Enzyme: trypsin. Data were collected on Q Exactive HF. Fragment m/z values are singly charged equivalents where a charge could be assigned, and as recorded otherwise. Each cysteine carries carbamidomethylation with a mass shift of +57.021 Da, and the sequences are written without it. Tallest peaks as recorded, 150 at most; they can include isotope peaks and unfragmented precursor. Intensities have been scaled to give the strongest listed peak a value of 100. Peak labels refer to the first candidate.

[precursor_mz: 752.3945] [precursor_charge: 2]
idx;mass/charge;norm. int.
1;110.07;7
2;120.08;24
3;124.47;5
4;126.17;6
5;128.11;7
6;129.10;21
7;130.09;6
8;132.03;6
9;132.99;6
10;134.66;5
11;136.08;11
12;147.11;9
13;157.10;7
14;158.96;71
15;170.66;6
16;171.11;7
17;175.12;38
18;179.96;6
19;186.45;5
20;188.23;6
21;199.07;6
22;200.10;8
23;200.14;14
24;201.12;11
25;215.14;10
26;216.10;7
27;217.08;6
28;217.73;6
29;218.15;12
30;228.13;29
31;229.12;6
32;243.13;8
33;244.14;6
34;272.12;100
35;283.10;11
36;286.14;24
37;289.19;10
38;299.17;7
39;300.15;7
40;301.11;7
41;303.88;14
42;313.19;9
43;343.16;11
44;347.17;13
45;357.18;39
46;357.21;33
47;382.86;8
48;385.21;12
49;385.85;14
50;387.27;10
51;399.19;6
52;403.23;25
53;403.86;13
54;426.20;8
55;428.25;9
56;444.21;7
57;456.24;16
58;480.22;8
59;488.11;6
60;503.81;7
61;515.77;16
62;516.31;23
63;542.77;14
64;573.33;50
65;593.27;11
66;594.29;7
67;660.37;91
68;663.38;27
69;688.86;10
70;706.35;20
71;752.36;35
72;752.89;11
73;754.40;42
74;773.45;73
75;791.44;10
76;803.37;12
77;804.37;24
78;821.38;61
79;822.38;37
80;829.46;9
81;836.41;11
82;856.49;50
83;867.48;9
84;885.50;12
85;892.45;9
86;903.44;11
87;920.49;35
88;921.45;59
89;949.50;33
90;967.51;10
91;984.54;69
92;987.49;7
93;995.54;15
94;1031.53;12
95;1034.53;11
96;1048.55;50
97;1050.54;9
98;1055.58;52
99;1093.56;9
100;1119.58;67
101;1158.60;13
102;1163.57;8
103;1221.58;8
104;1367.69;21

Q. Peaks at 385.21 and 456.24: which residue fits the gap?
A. Gap: 71.03 | Match: alanine (A) | Residue mass: 71.04

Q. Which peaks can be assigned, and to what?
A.
272.12: b3
660.37: y6
773.45: y7
984.54: y9-CH4SO
1119.58: y10
1055.58: y10-CH4SO
856.49: y8-CH4SO
1048.55: y9
573.33: y5
357.18: internal GDLA
175.12: y1
920.49: y8
357.21: a4
286.14: internal GDL
516.31: y4
129.10: a2
515.77: y9-H2O^2
456.24: b5
385.21: b4
387.27: y3
428.25: a5
313.19: internal LAQ
157.10: b2
300.15: internal DLA

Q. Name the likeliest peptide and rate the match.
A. VGDLAQM[Oxidation]LSGEVLR
ID confidence: secure

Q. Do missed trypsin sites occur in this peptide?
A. It has none.

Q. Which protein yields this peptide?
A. Biotin carboxyl carrier protein of putative acetyl-CoA/ propionyl-CoA carboxylase (accA, A0A060HPY2), residues 5 to 18.

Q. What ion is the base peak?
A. The annotation at m/z 272.12 is b3, which stands for the first 3 residues (VGD), charge 1+.